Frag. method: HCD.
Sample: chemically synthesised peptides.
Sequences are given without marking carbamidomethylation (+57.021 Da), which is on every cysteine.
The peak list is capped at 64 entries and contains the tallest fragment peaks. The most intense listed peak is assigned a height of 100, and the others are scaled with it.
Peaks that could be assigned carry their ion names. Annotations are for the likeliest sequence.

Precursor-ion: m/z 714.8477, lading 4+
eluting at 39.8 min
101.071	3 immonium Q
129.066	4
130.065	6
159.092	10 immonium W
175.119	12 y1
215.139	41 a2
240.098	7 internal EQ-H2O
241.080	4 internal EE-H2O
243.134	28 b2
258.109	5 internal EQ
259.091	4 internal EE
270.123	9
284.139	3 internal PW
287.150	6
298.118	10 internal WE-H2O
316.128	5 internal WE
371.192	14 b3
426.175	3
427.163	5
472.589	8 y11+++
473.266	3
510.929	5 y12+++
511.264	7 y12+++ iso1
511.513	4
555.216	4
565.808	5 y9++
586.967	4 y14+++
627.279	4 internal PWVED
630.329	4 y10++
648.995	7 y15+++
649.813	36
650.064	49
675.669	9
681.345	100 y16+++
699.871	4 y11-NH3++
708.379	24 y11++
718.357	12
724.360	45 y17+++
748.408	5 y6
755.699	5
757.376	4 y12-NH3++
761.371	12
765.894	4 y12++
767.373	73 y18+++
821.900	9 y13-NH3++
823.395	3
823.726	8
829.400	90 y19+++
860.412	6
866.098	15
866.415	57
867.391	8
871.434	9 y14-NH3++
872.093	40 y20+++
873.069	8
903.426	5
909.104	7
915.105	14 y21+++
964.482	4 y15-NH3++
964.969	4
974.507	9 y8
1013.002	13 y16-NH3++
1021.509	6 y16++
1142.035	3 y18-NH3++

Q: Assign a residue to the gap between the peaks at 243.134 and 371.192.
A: Taking the difference yields 128.058, in agreement with glutamine (Q), residue mass 128.059.

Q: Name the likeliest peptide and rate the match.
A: LEQWEEPWVEDRERPEFQAVQR
Reliability: almost certain
Lower-ranked matches: -

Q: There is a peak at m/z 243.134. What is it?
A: m/z 243.134 is labelled b2, which refers to the first 2 residues (LE), charge 1+.

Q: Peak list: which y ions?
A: y1, y6, y8, y9, y10, y11, y12, y14, y15, y16, y17, y18, y19, y20 and y21.

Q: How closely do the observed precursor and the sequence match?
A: The computed m/z is 714.8480; the error is therefore -0.4 ppm.